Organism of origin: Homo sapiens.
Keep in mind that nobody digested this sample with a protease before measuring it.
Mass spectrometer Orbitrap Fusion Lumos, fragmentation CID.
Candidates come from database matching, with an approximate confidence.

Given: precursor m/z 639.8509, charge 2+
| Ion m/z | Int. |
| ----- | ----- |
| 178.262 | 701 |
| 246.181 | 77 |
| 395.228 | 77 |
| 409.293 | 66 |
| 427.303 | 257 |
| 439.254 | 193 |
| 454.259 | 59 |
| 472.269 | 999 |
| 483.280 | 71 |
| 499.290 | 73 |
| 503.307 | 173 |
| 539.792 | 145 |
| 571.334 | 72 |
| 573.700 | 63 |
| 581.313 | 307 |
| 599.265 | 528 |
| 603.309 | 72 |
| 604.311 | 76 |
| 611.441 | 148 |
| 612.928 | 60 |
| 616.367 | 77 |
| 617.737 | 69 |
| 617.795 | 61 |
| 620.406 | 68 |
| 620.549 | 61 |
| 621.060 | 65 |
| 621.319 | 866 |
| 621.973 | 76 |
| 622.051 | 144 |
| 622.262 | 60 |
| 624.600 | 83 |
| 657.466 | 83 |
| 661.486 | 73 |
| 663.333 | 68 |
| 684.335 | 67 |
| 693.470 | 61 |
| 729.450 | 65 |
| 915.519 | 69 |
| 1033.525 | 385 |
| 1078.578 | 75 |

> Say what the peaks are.
1033.53 b(9) | 581.31 b(10)^2 | 539.79 y(9)^2 | 246.18 y(2) | 616.37 y(5) | 1078.58 y(9) | 915.52 y(8) | 663.33 b(6) | 729.45 y(6)

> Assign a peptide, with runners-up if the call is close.
1. SLYGEIELQKV (prob. 99%)

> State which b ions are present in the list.
b6, b9 and b10.

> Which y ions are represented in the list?
y2, y5, y6, y8 and y9.

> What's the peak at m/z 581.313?
At m/z 581.313 the ion is b(10)^2, which denotes the first 10 residues (SLYGEIELQK), charge 2+.

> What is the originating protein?
Adhesion G-protein coupled receptor G7 (ADGRG7, Q96K78), residues 124 to 134.